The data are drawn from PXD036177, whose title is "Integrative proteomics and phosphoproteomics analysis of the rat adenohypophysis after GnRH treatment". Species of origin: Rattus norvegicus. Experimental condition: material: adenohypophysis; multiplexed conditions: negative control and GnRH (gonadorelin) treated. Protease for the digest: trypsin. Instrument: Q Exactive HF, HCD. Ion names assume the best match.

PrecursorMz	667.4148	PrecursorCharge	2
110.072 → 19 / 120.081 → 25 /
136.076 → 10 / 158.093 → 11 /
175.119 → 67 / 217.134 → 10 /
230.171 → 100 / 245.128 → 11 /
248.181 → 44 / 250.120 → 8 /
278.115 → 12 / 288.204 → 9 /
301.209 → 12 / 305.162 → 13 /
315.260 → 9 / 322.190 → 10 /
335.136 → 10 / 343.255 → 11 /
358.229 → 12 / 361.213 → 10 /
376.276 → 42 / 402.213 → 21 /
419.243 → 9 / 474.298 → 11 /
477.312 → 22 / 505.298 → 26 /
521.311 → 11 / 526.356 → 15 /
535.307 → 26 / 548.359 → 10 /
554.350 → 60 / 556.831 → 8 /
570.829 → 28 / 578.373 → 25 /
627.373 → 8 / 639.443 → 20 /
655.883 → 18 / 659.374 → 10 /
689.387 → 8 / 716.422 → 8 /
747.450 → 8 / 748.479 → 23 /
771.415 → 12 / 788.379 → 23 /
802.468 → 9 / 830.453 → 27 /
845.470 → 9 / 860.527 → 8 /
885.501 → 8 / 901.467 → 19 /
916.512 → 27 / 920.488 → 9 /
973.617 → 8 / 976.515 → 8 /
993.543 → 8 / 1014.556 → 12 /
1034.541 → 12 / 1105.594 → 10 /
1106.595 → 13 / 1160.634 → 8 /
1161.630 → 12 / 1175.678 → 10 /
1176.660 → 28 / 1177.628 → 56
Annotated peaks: 376.276 [y1], 747.450 [y4], 860.527 [y5], 973.617 [y6], 361.213 [b1], 474.298 [b2], 716.422 [b4], 845.470 [b5], 230.171 [tag ion]
Candidates: {"(+229.16)-MLLEEIK(+229.16)": "90%"}
Modified residues: a TMT 6/10/11-plex tag on the N-terminus and a TMT 6/10/11-plex tag on K7
Molecular formula: C55[13C]8H110N10[15N]2O16S
Monoisotopic mass: 1332.8093 Da
Error: +4.3 ppm
Intensity explained: 18%
Protein match: Transcriptional regulator ATRX (Atrx, P70486)
Taxon: Rattus norvegicus
Observed mass: 1332.815 Da